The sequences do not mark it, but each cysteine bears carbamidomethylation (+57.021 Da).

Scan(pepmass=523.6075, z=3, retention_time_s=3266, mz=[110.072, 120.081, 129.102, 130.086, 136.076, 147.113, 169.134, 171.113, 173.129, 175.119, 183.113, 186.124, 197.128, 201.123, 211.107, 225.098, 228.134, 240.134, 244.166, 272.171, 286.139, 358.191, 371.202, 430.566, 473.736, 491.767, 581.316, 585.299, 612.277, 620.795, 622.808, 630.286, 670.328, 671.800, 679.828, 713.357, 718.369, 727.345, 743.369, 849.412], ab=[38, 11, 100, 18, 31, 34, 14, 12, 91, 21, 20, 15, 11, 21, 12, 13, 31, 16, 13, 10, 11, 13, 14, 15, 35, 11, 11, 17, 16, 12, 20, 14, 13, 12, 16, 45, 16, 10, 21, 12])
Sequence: YEHSILLGADVSHK
Estimated confidence: 0.90
Mods: none
Monoisotopic mass: 1567.7995 Da
Intensity explained: 42%
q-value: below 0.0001
Residues the ladder does not order: Y1-I5, G8-A9, D10-V11, S12-H13
Explained peaks: y1 (147.113), y3 (371.202), y5 (585.299), y7 (713.357), b5 (630.286), b6 (743.369), y1-H2O (129.102), y1-NH3 (130.086), b5-H2O (612.277), ADV internal (286.139), immonium H (110.072), immonium Y (136.076)

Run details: The sample is from Nematostella vectensis. The protease used was trypsin. Spectra from Q Exactive, fragmentation method HCD.